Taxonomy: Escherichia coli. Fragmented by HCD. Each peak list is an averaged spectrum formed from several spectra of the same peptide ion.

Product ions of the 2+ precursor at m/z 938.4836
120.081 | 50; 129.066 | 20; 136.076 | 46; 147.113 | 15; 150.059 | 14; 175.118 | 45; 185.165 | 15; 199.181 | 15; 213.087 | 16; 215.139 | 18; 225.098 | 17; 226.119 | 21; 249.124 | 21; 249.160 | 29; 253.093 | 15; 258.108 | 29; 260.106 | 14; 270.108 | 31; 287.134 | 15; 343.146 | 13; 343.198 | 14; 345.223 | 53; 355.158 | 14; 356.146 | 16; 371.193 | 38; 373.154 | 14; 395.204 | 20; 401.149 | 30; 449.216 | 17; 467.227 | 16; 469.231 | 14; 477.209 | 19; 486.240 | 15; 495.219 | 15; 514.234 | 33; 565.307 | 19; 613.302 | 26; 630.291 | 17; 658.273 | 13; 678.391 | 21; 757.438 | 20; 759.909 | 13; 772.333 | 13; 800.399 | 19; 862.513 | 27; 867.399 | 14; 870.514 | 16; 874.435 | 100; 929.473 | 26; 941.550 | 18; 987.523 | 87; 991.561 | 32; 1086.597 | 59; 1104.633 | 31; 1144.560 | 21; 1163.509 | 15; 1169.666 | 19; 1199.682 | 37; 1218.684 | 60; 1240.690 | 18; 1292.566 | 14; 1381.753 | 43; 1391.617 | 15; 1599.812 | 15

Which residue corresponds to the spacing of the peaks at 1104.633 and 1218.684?
The spacing of 114.051 matches asparagine (N), whose residue mass is 114.043.

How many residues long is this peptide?
Residues: 16.

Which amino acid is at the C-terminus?
Arginine [R].

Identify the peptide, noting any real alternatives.
EIDHYNLEAILAVGYR [confident]

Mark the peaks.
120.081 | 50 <none>; 129.066 | 20 <none>; 136.076 | 46 <imm Y>; 147.113 | 15 <none>; 150.059 | 14 <none>; 175.118 | 45 <y1>; 185.165 | 15 <none>; 199.181 | 15 <none>; 213.087 | 16 <none>; 215.139 | 18 <a2>; 225.098 | 17 <none>; 226.119 | 21 <none>; 249.124 | 21 <none>; 249.160 | 29 <none>; 253.093 | 15 <none>; 258.108 | 29 <none>; 260.106 | 14 <none>; 270.108 | 31 <none>; 287.134 | 15 <none>; 343.146 | 13 <none>; 343.198 | 14 <none>; 345.223 | 53 <none>; 355.158 | 14 <none>; 356.146 | 16 <none>; 371.193 | 38 <none>; 373.154 | 14 <none>; 395.204 | 20 <y3>; 401.149 | 30 <none>; 449.216 | 17 <none>; 467.227 | 16 <a4>; 469.231 | 14 <none>; 477.209 | 19 <b4-H2O>; 486.240 | 15 <none>; 495.219 | 15 <b4>; 514.234 | 33 <none>; 565.307 | 19 <y5>; 613.302 | 26 <none>; 630.291 | 17 <a5>; 658.273 | 13 <b5>; 678.391 | 21 <y6>; 757.438 | 20 <none>; 759.909 | 13 <y13++>; 772.333 | 13 <b6>; 800.399 | 19 <none>; 862.513 | 27 <y8>; 867.399 | 14 <b7-H2O>; 870.514 | 16 <none>; 874.435 | 100 <none>; 929.473 | 26 <precursor-H2O++>; 941.550 | 18 <none>; 987.523 | 87 <none>; 991.561 | 32 <y9>; 1086.597 | 59 <none>; 1104.633 | 31 <y10>; 1144.560 | 21 <none>; 1163.509 | 15 <none>; 1169.666 | 19 <none>; 1199.682 | 37 <none>; 1218.684 | 60 <y11>; 1240.690 | 18 <none>; 1292.566 | 14 <none>; 1381.753 | 43 <y12>; 1391.617 | 15 <none>; 1599.812 | 15 <none>

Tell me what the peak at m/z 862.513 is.
m/z: 862.513 | Ion: y8 | Description: the last 8 residues (AILAVGYR), charge 1+

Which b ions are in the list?
b4, b5 and b6.

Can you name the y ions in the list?
y1, y3, y5, y6, y8, y9, y10, y11, y12 and y13.